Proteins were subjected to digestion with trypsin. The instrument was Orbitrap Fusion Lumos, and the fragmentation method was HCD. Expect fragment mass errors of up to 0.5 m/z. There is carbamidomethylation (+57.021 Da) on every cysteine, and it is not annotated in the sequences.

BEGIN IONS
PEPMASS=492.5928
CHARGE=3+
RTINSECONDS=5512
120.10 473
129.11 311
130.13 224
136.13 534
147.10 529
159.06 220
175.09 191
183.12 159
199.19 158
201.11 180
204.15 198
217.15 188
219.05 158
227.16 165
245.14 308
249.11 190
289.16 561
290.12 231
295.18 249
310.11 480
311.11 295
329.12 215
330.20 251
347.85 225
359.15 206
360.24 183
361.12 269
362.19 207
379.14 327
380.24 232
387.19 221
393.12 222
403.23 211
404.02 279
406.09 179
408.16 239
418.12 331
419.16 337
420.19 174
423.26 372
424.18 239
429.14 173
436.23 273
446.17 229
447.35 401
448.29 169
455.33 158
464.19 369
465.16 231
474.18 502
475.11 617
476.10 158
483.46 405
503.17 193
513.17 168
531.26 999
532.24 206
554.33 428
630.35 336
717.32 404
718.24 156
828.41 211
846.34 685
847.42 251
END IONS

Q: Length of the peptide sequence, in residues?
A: Number of residues: 12.

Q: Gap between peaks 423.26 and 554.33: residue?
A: Gap: 131.07 | Match: methionine (M) | Residue mass: 131.04

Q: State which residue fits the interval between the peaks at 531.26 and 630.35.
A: They sit 99.09 apart, and that matches valine (V) (residue mass 99.07).

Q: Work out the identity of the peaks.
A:
147.10 → y_1 +K
310.11 → y_2 +Y
423.26 → y_3 +L
554.33 → y_4 +M
717.32 → y_5 +Y
359.15 → y_5^2
846.34 → y_6 +E
418.12 → b_4
531.26 → b_5 +L
630.35 → b_6 +V
129.11 → y_1-H2O
136.13 → immonium Y
532.24 → b_5 isotope
718.24 → y_5 isotope
847.42 → y_6 isotope

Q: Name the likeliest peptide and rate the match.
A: KTGMLVEYMLYK
Probability: 0.99
Could also be: n/a

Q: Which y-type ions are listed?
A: y1, y2, y3, y4, y5 and y6.

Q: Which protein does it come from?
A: MCG1035416 (mCG_1035416, A0ABJ3HKR0), residues 109 to 120.